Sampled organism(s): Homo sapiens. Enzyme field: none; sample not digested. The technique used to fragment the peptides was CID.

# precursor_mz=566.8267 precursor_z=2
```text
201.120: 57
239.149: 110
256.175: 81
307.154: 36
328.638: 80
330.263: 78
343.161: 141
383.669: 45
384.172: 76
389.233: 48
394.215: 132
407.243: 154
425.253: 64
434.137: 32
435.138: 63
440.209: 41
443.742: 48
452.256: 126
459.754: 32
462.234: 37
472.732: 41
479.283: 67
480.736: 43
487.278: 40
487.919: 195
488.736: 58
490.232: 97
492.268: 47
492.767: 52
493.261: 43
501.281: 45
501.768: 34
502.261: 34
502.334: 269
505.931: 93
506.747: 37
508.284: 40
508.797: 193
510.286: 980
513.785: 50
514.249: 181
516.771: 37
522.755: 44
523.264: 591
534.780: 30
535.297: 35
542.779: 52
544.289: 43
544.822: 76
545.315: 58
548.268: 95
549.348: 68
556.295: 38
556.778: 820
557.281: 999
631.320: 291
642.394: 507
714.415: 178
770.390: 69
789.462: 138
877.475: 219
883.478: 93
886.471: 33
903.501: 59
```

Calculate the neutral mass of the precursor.
The calculation (m/z − 1.00728) × 2 returns 1131.639 Da.

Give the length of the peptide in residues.
Residues: 9.

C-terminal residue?
L/I, that is, leucine or isoleucine.

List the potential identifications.
- VRYPDRITL 0.99

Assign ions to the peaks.
b5	631.320
y4	502.334
y7	877.475
y6	714.415
b6 2+	394.215
b2-NH3	239.149
b7-NH3	883.478
b2	256.175
b6-NH3	770.390
b8-NH3 2+	492.767
b8 2+	501.281
y8-H2O 2+	508.284
Likely interfering peptide: DLNFPEIKR, 2+, precursor 566.31. Ions: b3 343.161, b4 490.232, y5 642.394, y6 789.462, y7 903.501